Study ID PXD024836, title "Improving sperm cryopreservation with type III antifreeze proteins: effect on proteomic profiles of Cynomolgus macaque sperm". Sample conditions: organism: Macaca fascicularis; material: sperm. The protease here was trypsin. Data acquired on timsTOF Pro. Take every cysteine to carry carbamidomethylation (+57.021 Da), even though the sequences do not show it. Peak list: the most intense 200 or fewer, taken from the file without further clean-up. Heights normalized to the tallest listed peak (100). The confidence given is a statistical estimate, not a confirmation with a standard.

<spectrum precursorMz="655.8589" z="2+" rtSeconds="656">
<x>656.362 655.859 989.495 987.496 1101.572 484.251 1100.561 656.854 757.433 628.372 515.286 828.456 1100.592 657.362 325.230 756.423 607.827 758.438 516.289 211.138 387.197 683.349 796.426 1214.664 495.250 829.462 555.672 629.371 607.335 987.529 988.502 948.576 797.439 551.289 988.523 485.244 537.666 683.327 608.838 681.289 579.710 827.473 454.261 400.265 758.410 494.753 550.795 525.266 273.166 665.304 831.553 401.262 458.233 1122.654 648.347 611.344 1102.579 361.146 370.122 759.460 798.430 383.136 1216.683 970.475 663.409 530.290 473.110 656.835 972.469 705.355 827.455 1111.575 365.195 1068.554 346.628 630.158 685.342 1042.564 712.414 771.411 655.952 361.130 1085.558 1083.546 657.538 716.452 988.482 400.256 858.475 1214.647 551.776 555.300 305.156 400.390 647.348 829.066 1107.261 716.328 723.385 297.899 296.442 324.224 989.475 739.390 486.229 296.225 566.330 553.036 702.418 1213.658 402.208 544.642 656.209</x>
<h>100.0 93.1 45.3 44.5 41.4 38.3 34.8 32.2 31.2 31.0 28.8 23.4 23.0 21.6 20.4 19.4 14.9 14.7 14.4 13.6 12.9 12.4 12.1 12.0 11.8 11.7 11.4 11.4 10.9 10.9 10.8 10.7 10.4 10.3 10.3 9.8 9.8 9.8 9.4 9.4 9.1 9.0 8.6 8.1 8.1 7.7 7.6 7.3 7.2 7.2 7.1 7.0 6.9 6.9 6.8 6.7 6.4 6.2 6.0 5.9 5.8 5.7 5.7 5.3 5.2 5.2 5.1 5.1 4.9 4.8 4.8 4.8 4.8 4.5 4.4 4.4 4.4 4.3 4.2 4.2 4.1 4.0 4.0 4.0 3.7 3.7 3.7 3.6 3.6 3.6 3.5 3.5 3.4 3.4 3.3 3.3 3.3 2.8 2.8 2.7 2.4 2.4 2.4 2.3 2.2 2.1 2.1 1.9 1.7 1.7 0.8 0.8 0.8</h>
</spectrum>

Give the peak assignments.
400.265,y3 +KPR
515.286,y4 +D
628.372,y5 +I
756.423,y6 +Q
827.473,y7 +A
987.496,y8 +C
1100.592,y9 +L
550.795,y9 2+
1213.658,y10 +L
607.335,y10 2+
324.224,b3 +PLL
484.251,b4 +C
555.300,b5 +A
683.349,b6 +Q
796.426,b7 +I
611.344,y5-NH3
739.390,y6-NH3
970.475,y8-NH3
485.244,y8-H2O 2+
1083.546,y9-NH3
647.348,prec-NH3 2+
655.859,prec 2+
454.261,internal IDKP
516.289,y4 M+1
629.371,y5 M+1
656.362,prec 2+ M+1
988.502,y8 M+1

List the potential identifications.
1. PLLCAQIDKPR: confident